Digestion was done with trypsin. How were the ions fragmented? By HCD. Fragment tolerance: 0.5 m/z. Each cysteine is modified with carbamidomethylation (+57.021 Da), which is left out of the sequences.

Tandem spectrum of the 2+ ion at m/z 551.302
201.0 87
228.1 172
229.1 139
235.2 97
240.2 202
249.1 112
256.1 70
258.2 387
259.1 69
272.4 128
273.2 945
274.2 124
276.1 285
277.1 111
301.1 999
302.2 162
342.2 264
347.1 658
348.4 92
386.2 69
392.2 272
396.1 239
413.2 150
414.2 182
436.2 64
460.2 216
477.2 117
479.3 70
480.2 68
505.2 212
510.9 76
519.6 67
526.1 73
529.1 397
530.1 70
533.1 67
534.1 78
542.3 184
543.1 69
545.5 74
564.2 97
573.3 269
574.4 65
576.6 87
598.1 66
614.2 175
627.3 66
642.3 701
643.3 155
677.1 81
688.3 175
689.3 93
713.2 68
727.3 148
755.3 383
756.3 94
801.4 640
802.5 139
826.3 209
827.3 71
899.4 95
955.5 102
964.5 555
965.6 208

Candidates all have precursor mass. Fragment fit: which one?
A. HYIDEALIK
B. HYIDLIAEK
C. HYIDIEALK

Candidate B: HYIDLIAEK.

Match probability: 99%
Peak labels: 273.2 (a2), 276.1 (y2), 301.1 (b2), 347.1 (y3), 386.2 (a3), 396.1 (b3-H2O), 414.2 (b3), 460.2 (y4), 529.1 (b4), 530.1 (b4 isotope), 542.3 (precursor-H2O++), 573.3 (y5), 574.4 (y5 isotope), 614.2 (a5), 642.3 (b5), 643.3 (b5 isotope), 688.3 (y6), 689.3 (y6 isotope), 727.3 (a6), 755.3 (b6), 756.3 (b6 isotope), 801.4 (y7), 802.5 (y7 isotope), 826.3 (b7), 827.3 (b7 isotope), 955.5 (b8), 964.5 (y8), 965.6 (y8 isotope)